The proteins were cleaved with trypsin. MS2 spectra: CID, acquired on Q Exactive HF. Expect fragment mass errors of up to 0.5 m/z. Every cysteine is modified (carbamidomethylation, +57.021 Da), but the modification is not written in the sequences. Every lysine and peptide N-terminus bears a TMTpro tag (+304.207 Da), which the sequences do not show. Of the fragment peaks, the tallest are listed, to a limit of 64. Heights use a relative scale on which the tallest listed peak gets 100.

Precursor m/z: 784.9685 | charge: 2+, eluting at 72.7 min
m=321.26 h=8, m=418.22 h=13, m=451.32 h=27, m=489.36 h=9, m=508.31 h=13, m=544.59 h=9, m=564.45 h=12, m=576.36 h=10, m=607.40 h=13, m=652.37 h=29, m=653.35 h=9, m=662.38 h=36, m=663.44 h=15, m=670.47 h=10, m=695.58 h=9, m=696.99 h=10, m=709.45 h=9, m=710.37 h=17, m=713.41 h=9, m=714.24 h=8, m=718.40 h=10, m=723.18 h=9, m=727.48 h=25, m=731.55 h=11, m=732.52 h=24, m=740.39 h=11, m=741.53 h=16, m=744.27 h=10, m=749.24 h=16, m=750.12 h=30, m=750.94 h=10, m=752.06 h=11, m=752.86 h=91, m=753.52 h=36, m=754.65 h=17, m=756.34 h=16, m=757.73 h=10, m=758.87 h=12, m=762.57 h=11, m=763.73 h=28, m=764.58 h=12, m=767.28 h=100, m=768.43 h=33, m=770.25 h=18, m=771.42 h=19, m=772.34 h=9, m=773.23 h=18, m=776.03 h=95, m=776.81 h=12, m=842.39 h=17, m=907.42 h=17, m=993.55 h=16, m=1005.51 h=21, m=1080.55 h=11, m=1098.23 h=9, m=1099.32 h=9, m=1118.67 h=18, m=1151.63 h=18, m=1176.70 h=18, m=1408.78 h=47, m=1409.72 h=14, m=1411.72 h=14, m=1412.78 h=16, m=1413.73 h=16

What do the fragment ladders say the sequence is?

With m/z 784.9685 and charge 2+, the precursor has a neutral mass of 1567.922 Da.

y ladder as read from the C-terminus, with water plus a proton (19.018) as the base:
y1 451.32: +432.30 = K(+304.21)
y2 564.45: +113.13 = L/I
y3 727.48: +163.03 = Y
y5 993.55: +266.07 = a mass that would fit E + H
y6 1080.55: +87.00 = S
y7 1151.63: +71.08 = A
Remainder from the last y ion to MH+: 417.30 = L/I with the terminal +304.21

b series read N-terminus first; origin at a proton (1.007):
b1 418.22: +417.21 = L/I with the terminal +304.21
b2 489.36: +71.14 = A
b3 576.36: +87.00 = S
b4 713.41: +137.05 = H
b5 842.39: +128.98 = E
b6 1005.51: +163.12 = Y
b7 1118.67: +113.16 = L/I
Between the last b ion and the whole peptide (MH+ - H2O): 432.25 = K(+304.21)

Calculated mass 1567.922 Da; matched peptide LASHEYLK. The ladders do not distinguish L from I.

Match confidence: secure
Fragment assignments: 418.22 b1 | 451.32 y1 | 489.36 b2 | 564.45 y2 | 576.36 b3 | 709.45 y3-H2O | 713.41 b4 | 727.48 y3 | 776.03 p-H2O^2 | 842.39 b5 | 993.55 y5 | 1005.51 b6 | 1080.55 y6 | 1118.67 b7 | 1151.63 y7